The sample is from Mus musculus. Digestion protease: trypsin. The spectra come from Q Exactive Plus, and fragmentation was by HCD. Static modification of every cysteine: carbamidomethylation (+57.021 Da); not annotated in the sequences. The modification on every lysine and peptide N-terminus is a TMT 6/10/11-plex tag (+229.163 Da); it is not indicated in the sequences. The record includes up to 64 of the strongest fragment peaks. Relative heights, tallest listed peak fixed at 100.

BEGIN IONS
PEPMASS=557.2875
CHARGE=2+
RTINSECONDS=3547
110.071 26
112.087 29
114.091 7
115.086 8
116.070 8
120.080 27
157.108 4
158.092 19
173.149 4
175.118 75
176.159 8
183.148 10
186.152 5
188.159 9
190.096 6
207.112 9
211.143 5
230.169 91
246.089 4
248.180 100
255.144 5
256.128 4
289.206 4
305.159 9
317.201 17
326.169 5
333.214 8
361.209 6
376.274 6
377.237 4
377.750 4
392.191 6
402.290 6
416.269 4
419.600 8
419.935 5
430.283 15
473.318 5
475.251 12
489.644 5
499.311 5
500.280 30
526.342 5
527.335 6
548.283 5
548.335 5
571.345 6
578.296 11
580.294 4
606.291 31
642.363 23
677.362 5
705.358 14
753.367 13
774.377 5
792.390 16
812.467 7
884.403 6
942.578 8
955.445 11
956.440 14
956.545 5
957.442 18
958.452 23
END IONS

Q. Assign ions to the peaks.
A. y1 at 175.118, y7 at 753.367, b1 at 361.209, b3 at 475.251, b4 at 606.291, b5 at 705.358, b6 at 792.390, y1-H2O at 157.108, y1-NH3 at 158.092, y2-NH3 at 305.159, y3-NH3 at 392.191, b6-H2O at 774.377, a1 at 333.214, a4 at 578.296, a5 at 677.362, p-H2O++ at 548.283, internal-GGM at 246.089, imm R-NH3 at 112.087, imm F at 120.080, whole tag at 230.169

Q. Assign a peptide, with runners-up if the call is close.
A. MGGMVSFR 99%

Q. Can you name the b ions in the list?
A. b1, b3, b4, b5 and b6.

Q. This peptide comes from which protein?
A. Acetyl-CoA carboxylase 1 (Acaca, Q5SWU9), residues 1232 to 1239.